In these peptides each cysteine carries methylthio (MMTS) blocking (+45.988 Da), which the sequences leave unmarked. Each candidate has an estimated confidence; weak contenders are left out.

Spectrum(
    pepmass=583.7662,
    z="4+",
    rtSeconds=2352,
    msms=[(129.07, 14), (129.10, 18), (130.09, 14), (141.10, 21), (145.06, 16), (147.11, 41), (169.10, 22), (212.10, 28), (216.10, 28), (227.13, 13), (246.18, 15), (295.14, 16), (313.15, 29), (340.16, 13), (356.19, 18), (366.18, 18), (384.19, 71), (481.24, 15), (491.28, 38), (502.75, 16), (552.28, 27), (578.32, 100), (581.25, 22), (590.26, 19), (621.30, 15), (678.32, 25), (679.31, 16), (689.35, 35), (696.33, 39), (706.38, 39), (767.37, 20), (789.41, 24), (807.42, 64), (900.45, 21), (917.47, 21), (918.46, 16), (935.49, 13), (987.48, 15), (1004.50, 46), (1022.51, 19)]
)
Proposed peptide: unknown

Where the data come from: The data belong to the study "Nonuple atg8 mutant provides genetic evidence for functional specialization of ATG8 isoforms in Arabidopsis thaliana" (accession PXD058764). The biological material was derived from Arabidopsis thaliana. Sample details: strain: Col-0; material: seedlings, 7-day-old; extract: streptavidin pull-down of biotinylated proteins, on-bead trypsin digest. The digestion used trypsin. Fragmentation was carried out by HCD, with Orbitrap Exploris 480 as the instrument.